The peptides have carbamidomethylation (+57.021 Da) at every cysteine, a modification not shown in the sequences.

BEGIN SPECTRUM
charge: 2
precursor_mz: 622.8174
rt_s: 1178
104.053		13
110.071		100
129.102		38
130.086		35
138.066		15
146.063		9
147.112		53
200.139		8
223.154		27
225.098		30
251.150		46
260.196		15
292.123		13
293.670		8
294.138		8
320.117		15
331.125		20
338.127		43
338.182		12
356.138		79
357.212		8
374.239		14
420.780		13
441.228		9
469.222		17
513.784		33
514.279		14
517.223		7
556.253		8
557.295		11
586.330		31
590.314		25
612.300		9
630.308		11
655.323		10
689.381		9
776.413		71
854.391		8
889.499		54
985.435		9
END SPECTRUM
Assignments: y_1 +K (147.112), y_2 +I (260.196), y_3 +N (374.239), y_5 +SE (590.314), y_6 +V (689.381), y_7 +S (776.413), y_8 +L (889.499), y_9²⁺ +H (513.784), y_10²⁺ +S (557.295), b_3 +MSH (356.138), b_4 +L (469.222), b_5 +S (556.253), b_6 +V (655.323), b_9 +SEN (985.435), y_1-H2O (129.102), y_1-NH3 (130.086), y_3-NH3 (357.212), b_3-H2O (338.127), a_4 (441.228), internal HL-CO (223.154), internal SH (225.098), internal HL (251.150), internal SEN (331.125), internal SHL (338.182), imm. M (104.053), imm. H (110.071)
Match: MSHLSVSENIK - 0.99
Mods: none
Elemental formula: C52H89N15O18S
Calculated monoisotopic mass: 1243.6231 Da
Mass error: -2.3 ppm
Explained intensity: 82%
Cleavages seen: 9 of 10
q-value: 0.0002
Neutral mass: 1243.620 Da
Residues the ladder does not order: S7-E8

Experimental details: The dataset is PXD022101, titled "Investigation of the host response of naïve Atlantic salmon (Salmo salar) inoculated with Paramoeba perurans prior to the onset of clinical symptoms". Species sampled: Salmo salar. Serum diluted in Tris/SDS buffer, reduced with DTT, FASP clean-up, iodoacetamide alkylation, trypsin digestion, C18 StageTip desalting; 60 min C18 nanoLC gradient, Q Exactive data-dependent top-12 HCD, label-free. Experimental condition: material: blood serum. The proteins had been digested by trypsin. MS2 spectra: HCD, acquired on Q Exactive.